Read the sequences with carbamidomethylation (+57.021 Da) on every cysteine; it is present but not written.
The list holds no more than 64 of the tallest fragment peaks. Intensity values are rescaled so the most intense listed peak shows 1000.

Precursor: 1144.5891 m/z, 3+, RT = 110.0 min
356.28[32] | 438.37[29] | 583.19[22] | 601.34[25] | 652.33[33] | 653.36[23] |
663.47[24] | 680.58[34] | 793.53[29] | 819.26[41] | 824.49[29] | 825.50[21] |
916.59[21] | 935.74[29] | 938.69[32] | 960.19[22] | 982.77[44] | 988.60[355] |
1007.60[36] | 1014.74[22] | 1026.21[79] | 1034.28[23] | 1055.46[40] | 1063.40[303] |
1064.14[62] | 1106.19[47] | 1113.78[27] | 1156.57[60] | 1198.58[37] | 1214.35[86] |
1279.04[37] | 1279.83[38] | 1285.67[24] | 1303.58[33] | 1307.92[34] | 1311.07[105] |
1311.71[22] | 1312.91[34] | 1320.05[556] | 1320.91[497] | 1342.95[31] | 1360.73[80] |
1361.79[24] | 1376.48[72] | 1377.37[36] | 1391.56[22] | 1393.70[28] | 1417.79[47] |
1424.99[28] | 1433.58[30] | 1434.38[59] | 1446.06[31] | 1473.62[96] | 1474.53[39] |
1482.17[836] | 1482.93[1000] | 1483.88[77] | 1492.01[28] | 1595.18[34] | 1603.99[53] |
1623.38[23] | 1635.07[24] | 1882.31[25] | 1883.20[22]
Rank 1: ILEIPNLPDDSVPFGTSELDN(+0.98)QVISHWGIPK
Assignment confidence: 35%
Next best: ILEIPNLPDDSVPFGTSELDNQ(+0.98)VISHWGIPK (20%); something else (45%)
Too few site-determining ions to place the modification firmly.
Measured neutral mass: 3430.745 Da
Fragment ions for the first candidate: 824.49 -> y7, 1279.83 -> y11, 1063.40 -> y19++, 1156.57 -> y21++, 1214.35 -> y22++, 1320.05 -> y24++, 1482.17 -> y27++, 356.28 -> b3, 680.58 -> b6, 793.53 -> b7, 1198.58 -> b22++, 1311.07 -> y24-H2O++, 663.47 -> b6-NH3, 988.60 -> y27+++ or b9-NH3, 1473.62 -> y27-H2O++ or y27-NH3++

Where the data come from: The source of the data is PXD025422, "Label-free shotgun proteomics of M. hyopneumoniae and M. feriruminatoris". Species listed for the study: Mesomycoplasma hyopneumoniae 232 and Mycoplasma feriruminatoris. Sample conditions: strain: 232; material: cells; medium: Hayflick medium without glucose with 0.5% sodium pyruvate; time: 48 h growth. Proteins were digested with trypsin. Acquisition: CID on LTQ Orbitrap Velos. MS2 resolution: low (0.5 m/z tolerance).